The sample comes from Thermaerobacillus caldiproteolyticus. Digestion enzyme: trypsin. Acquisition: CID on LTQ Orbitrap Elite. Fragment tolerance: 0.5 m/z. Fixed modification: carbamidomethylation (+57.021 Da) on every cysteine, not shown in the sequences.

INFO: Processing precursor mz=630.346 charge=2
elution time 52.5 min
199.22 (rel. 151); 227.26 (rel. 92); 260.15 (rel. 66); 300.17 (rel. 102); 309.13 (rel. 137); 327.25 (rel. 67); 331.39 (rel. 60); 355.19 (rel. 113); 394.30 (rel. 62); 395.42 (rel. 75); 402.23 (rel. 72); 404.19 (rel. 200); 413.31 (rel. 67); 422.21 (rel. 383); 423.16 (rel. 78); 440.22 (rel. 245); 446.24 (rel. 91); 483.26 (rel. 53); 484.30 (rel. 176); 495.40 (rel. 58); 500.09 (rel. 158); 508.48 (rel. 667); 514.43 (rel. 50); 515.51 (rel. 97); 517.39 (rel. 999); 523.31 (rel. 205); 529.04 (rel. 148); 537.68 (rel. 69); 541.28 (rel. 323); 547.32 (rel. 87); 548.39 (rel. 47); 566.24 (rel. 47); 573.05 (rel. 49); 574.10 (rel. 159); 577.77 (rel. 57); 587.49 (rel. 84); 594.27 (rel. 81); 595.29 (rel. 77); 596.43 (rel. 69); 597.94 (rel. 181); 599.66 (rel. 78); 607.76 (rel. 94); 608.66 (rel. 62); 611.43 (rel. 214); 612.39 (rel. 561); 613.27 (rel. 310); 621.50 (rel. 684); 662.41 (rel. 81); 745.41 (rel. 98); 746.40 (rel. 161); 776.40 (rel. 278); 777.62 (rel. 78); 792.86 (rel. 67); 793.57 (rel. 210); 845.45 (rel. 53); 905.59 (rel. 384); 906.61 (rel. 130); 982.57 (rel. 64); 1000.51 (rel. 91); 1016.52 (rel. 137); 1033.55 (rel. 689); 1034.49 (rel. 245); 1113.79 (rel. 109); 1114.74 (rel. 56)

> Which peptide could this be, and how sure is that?
LIQENDTSVLK
Estimated probability: 99%
Also possible: none in contention

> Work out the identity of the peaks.
ion	m/z
a2	199.22
b2	227.26
y2	260.15
a3	327.25
b3	355.19
y4	446.24
b4	484.30
y9-H2O++	508.48
y9++	517.39
y5	547.32
y10++	574.10
parent-H2O++	621.50
y6	662.41
y7	776.40
y8	905.59
y8 isotope	906.61
b9-H2O	982.57
b9	1000.51
y9-NH3	1016.52
y9	1033.55
y9 isotope	1034.49

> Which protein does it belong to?
UDP-N-acetylmuramate--L-alanine ligase (murC, A0A7V9Z4F2), residues 395 to 405.

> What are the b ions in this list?
b2, b3, b4 and b9.